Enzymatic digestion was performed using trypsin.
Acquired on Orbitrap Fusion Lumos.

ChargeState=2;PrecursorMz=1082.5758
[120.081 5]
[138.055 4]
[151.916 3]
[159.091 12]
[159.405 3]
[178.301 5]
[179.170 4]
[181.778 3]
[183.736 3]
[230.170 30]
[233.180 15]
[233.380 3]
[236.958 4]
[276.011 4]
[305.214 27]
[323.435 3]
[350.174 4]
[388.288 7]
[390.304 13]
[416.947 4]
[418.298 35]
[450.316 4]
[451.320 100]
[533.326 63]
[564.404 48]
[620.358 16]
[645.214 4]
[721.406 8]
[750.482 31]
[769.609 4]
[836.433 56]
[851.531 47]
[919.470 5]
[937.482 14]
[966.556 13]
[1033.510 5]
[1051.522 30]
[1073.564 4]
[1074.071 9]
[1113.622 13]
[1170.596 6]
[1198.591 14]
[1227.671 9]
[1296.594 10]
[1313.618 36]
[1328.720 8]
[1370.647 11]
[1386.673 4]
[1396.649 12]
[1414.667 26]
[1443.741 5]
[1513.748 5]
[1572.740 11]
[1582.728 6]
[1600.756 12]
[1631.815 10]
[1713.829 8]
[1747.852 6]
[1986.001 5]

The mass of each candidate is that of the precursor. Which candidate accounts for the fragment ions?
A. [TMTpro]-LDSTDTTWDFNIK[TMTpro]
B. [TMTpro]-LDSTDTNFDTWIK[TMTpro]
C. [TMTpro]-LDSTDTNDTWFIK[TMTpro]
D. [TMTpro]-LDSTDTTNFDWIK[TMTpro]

B, [TMTpro]-LDSTDTNFDTWIK[TMTpro].

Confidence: 0.99
Fragment annotation:
  451.320 y1
  533.326 b2
  836.433 b5
  564.404 y2
  851.531 y4
  1313.618 b9
  418.298 b1
  750.482 y3
  1051.522 b7
  305.214 tag ion
  1414.667 b10
  620.358 b3
  1198.591 b8
  937.482 b6
  966.556 y5
  1113.622 y6
  390.304 a1
  1396.649 b10-18
  159.091 immonium W
  1600.756 b11
  1572.740 a11
  1631.815 y11
  1296.594 b9-17
  1227.671 y7
  1074.071 precursor-17^2+
  1328.720 y8
  1713.829 b12
  721.406 b4
  1170.596 a8
  1582.728 b11-18
  1443.741 y9
  919.470 b6-18
  120.081 immonium F
  1033.510 b7-18
  1386.673 a10
  1073.564 precursor-18^2+